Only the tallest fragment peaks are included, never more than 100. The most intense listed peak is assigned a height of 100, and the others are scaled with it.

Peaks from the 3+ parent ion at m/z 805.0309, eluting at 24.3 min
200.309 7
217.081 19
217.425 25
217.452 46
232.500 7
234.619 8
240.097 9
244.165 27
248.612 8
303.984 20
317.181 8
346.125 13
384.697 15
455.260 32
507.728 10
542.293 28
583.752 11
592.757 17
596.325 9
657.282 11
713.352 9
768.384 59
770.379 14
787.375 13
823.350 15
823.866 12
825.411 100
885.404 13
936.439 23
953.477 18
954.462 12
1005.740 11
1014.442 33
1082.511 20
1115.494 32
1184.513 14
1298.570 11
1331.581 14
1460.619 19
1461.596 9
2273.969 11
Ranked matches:
#1 ALERDQGDETSEEQGPESPNPK [99%]
Modifications: none | Monoisotopic mass: 2412.0677 Da | Precursor mass error: +1.3 ppm | Cleavages seen: 12 of 21 | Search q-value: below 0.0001 | Source protein: Opioid growth factor receptor (OGFR, Q2HJD3) | Protein's organism: Bos taurus | Order not shown by the fragments: A1-Q6, S11-E12, P16-E17, P19-N20, P21-K22
Explained peaks: 244.165: y2 +PK; 455.260: y4 +PN; 542.293: y5 +S; 768.384: y7 +PE; 384.697: y7²⁺; 825.411: y8 +G; 953.477: y9 +Q; 1082.511: y10 +E; 713.352: b6; 770.379: b7 +G; 885.404: b8 +D; 1014.442: b9 +E; 507.728: b9²⁺; 1115.494: b10 +T; 1331.581: b12 +SE; 1460.619: b13 +E; 823.350: b15²⁺ +QG; 936.439: y9-NH3; 1184.513: b11-H2O; 592.757: b11-H2O²⁺; 657.282: b12-H2O²⁺; 217.081: internal-SE; 346.125: internal-DET

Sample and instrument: Derived from Bos taurus. Sample conditions: material: testes parenchyma. The protease here was trypsin. Measured on Q Exactive (HCD).